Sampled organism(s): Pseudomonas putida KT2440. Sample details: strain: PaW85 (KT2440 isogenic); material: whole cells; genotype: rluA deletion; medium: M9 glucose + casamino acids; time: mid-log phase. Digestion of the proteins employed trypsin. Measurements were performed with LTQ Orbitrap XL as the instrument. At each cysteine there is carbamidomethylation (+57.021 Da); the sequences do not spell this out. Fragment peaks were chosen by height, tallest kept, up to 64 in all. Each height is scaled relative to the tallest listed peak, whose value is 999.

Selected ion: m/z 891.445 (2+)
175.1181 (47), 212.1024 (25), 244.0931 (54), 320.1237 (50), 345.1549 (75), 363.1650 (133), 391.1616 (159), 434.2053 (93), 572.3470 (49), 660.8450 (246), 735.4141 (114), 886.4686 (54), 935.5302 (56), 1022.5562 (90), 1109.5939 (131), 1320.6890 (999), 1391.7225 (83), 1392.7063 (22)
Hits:
#1 ADGFAPNSSSLYVNAIR (prob. 99%)
Modifications: none
Matched intensity: 90%
Backbone bonds with an ion: 9 of 16
Protein: Site-specific recombinase, phage integrase family (PP_2841, Q88J08)
Protein positions: 52-68
Order not fixed by the main ion series: A1-G3, P6-N7, S10-L11, V13-I16
Ion assignments:
  175.12 y1+
  212.10 int PN
  244.09 b3+
  320.12 int DGF
  363.17 a4+
  391.16 b4+
  572.35 y5+
  660.85 y12++
  735.41 y6+
  935.53 y8+
  1022.56 y9+
  1109.59 y10+
  1320.69 y12+
  1391.72 y13+